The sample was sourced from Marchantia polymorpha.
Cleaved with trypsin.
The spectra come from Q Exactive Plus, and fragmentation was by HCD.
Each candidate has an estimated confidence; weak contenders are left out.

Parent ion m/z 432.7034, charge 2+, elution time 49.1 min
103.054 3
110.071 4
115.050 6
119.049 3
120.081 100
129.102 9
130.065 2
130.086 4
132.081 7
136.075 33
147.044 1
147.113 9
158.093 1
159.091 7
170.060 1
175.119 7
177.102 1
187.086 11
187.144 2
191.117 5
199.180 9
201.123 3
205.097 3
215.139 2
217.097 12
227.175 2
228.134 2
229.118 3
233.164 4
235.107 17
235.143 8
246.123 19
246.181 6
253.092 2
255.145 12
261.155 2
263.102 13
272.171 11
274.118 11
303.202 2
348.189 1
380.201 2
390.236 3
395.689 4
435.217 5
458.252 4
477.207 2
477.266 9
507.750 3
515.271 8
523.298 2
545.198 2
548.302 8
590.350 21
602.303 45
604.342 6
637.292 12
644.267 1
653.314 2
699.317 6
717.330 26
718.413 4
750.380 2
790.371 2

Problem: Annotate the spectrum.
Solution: 175.119: y1 +R, 272.171: y2 +P, 458.252: y3 +W, 515.271: y4 +G, 602.303: y5 +S, 717.330: y6 +D, 263.102: b2 +FD, 158.093: y1-NH3, 255.145: y2-NH3, 699.317: y6-H2O, 235.107: a2, 120.081: immonium F, 159.091: immonium W

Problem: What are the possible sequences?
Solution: FDSGWPR (secure)
Likely interfering peptide: FGILSSNK (2+, m/z 433.24): 147.113: y1, 205.097: b2, 261.155: y2, 348.189: y3, 435.217: y4, 548.302: y5, 718.413: y7